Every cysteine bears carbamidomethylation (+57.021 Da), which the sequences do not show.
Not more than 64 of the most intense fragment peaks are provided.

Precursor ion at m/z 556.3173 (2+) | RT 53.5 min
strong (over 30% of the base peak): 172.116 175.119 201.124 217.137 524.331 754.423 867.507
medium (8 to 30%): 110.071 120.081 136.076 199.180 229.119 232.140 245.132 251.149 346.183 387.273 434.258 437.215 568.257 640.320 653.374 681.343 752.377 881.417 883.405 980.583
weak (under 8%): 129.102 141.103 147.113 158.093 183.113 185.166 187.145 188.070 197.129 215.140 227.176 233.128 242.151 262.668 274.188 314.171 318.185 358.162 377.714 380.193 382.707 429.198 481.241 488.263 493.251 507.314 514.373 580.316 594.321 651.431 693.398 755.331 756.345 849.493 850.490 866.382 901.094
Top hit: MILTEHLVR - 0.99
Monoisotopic mass: 1110.6219 Da
Matched intensity: 59%
Protein: Nuclear cap-binding protein subunit 1 (NCBP1, Q09161)
Ion assignments: 110.071: Imm-H | 158.093: y1-NH3 | 175.119: y1 | 187.145: int LT-CO | 197.129: int LT-H2O | 199.180: int IL-CO | 215.140: int LT | 217.137: a2 | 227.176: int IL | 245.132: b2 | 251.149: int HL | 262.668: y4²⁺ | 274.188: y2 | 318.185: y5-H2O²⁺ | 377.714: y6²⁺ | 380.193: int EHL | 387.273: y3 | 434.258: y7²⁺ | 481.241: int LTEH | 524.331: y4 | 653.374: y5 | 754.423: y6 | 849.493: y7-H2O | 867.507: y7 | 980.583: y8

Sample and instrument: The sample derives from Homo sapiens. How were the ions fragmented? By HCD.